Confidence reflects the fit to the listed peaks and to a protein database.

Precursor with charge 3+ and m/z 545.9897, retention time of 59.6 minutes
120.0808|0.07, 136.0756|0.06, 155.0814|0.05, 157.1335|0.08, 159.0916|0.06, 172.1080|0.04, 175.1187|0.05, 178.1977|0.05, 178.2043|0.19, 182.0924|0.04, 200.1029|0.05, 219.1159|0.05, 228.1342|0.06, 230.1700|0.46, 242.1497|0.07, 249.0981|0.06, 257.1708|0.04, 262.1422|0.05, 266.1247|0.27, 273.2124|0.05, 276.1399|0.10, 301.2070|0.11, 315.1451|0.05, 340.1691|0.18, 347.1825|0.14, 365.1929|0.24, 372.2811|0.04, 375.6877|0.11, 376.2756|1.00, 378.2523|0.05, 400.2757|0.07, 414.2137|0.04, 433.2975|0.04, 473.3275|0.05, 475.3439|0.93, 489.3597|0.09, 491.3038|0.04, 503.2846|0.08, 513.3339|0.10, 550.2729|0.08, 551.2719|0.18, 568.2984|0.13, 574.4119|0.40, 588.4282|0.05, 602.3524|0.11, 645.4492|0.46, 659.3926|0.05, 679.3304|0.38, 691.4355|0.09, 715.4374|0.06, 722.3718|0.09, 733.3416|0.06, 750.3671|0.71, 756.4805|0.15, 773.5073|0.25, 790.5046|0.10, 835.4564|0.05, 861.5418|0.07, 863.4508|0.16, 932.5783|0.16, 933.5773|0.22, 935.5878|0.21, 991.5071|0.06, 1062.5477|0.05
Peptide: HQVWQAIQAVVK(+229.16) [high]
Modified residues: a TMT 6/10/11-plex tag on K12
Monoisotopic mass: 1634.9460 Da
Error: +0.8 ppm
Explained intensity: 71%
Cleavages seen: 10 of 11
From protein: ATP-binding cassette sub-family A member 6 (Abca6, Q8K441)
Residues: 1456-1467
Protein's organism: Mus musculus
Residues the ladder does not order: H1-Q2
Peak labels: 376.2756 [y1]; 475.3439 [y2]; 750.3671 [b6]; 645.4492 [y4]; 230.1700 [cleaved tag]; 574.4119 [y3]; 679.3304 [b5]; 266.1247 [b2]; 773.5073 [y5]; 365.1929 [b3]; 551.2719 [b4]; 340.1691 [b5++]; 863.4508 [b7]; 756.4805 [y5-NH3]; 347.1825 [b3-H2O]; 375.6877 [b6++]; 276.1399 [b4++]; 722.3718 [a6]; 242.1497 [internal IQ]; 159.0916 [immonium W]; 249.0981 [b2-NH3]; 733.3416 [b6-NH3]; 991.5071 [b8]; 228.1342 [internal QV]; 200.1029 [internal QA]; 835.4564 [a7]; 315.1451 [internal WQ]; 1062.5477 [b9]; 172.1080 [internal QA-CO]; 414.2137 [internal QVW]

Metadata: The specimen is from Mus musculus. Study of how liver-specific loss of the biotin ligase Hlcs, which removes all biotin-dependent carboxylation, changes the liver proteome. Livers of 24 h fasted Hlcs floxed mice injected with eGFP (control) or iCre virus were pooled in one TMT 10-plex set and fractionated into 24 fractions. Conditions of this sample: run type: fraction series; material: liver; genotype: Hlcs floxed; time: 24 h fasted; tmt mix: eGFP-injected control and iCre-injected Hlcs liver knockout; fraction: 9. Protein cleavage by trypsin. Peptides were fragmented with HCD and the spectra were recorded on Orbitrap Fusion Lumos.